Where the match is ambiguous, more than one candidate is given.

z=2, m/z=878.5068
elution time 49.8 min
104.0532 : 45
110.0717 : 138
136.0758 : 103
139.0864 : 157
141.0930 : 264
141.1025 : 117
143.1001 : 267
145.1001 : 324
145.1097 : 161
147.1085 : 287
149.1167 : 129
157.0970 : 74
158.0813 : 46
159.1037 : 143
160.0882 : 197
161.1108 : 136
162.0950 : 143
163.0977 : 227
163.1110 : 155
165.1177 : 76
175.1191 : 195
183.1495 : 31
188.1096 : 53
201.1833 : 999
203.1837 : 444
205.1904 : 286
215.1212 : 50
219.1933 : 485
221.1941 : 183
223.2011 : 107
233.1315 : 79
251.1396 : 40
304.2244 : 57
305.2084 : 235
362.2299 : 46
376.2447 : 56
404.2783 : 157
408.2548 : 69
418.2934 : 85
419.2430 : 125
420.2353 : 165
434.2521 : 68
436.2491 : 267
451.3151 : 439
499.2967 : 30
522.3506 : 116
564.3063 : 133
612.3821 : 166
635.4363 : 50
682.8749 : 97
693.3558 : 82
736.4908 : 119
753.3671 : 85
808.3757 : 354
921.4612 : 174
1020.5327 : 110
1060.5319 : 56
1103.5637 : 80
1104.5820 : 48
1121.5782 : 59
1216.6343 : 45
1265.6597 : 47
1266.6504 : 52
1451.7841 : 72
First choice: (itraq8)-MQEDLVTLAK(itraq8) (very strong)
Molecular formula: C63[13C]14H134N18[15N]2O23S
Monoisotopic mass: 1755.0062 Da
Error: -4.1 ppm
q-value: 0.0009
Neutral mass: 1754.999 Da
Stretches of unproven order: none
Fragment ions: 451.3151 -> y1 | 522.3506 -> y2 | 635.4363 -> y3 | 736.4908 -> y4 | 436.2491 -> b1 | 564.3063 -> b2 | 693.3558 -> b3 | 808.3757 -> b4 | 921.4612 -> b5 | 1020.5327 -> b6 | 1121.5782 -> b7 | 1103.5637 -> b7-H2O | 1216.6343 -> b8-H2O | 408.2548 -> a1 | 104.0532 -> M immonium | 305.2084 -> intact tag

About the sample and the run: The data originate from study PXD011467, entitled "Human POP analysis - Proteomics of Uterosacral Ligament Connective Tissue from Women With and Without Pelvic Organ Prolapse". organism=Homo sapiens. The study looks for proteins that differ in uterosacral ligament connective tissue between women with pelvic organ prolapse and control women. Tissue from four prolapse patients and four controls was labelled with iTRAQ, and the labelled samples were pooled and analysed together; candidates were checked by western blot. The sample: material: uterosacral ligament connective tissue. Peptides were produced with trypsin as the protease. Acquired on Q Exactive.